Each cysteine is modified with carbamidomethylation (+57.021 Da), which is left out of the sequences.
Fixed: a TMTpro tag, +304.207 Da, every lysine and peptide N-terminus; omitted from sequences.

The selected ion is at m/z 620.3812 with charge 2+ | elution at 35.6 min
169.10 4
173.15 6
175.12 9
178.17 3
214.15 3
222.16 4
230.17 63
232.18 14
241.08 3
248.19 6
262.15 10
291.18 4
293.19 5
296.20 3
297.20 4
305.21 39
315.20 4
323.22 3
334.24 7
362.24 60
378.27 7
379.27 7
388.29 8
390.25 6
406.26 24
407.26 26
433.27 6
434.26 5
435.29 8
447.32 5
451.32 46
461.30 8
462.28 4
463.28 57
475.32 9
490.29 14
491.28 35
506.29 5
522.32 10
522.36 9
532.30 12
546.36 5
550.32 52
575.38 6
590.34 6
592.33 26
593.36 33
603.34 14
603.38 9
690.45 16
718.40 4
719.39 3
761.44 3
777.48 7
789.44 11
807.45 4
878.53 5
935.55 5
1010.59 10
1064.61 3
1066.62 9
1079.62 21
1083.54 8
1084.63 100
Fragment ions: 451.32 y1; 522.36 y2; 690.45 y4; 777.48 y5; 878.53 y6; 362.24 b1; 463.28 b2; 550.32 b3; 718.40 b5; 789.44 b6; 532.30 b3-H2O; 603.34 b4-H2O; 334.24 a1; 435.29 a2; 522.32 a3; 761.44 a6; 305.21 tag ion
Peptide candidates:
  GTSAPAK: fairly confident, 95%
Molecular formula: C42[13C]14H96N10[15N]4O16 | Precursor mass error: -0.1 ppm | Intensity explained: 39% | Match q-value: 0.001 | Source protein: Treacle protein (Tcof1, O08784) | Neutral mass: 1238.748 Da

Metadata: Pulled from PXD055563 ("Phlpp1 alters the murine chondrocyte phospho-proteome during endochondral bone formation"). The sample was prepared from Mus musculus. Sample conditions: material: chondrocytes; extract: total protein (unenriched); fraction: 06. The digest was prepared with trypsin. Instrument for these spectra: Orbitrap Fusion Lumos.